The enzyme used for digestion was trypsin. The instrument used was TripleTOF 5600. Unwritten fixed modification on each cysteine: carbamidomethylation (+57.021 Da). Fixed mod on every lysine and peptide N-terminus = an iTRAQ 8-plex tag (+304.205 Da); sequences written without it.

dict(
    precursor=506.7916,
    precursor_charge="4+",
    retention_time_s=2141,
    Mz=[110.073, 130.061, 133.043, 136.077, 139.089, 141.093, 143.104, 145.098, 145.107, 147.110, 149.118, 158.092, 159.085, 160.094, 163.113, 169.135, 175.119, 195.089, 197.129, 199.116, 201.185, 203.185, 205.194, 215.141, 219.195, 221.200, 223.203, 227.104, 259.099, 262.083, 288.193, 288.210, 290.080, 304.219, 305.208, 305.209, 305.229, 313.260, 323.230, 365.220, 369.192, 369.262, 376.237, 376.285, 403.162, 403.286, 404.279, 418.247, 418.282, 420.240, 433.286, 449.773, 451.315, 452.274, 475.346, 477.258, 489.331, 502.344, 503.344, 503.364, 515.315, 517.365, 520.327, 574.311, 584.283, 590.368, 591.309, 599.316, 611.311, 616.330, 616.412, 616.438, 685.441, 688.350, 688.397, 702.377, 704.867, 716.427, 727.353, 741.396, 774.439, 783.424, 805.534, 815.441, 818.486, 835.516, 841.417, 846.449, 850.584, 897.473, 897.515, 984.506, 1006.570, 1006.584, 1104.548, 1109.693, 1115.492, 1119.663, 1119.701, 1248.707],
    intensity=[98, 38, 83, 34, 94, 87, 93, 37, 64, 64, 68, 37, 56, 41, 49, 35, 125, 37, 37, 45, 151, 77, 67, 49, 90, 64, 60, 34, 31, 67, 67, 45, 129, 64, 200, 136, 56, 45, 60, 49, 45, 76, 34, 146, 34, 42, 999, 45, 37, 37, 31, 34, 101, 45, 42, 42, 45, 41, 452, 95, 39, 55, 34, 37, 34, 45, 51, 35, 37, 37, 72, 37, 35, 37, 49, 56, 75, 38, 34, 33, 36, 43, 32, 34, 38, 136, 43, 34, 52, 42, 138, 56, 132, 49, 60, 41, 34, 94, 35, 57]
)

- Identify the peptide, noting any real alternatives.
    VVLCELGNPMKR (confidence 0.99)

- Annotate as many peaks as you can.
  {"404.279": "b1", "503.344": "b2", "376.285": "a1", "835.516": "y4", "175.119": "y1", "1119.663": "y7", "133.043": "imm(C(cam))", "704.867": "y9 2+", "304.219": "y2 2+", "1248.707": "y8", "1006.584": "y6", "475.346": "a2", "818.486": "y4-NH3", "616.330": "y8-NH3 2+", "158.092": "y1-NH3", "616.438": "b3", "403.162": "internal LCE"}

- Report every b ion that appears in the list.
  b1, b2 and b3.

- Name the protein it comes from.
  Integrin subunit alpha 2b (ITGA2B, A0ABI7ZM89), residues 764 to 775.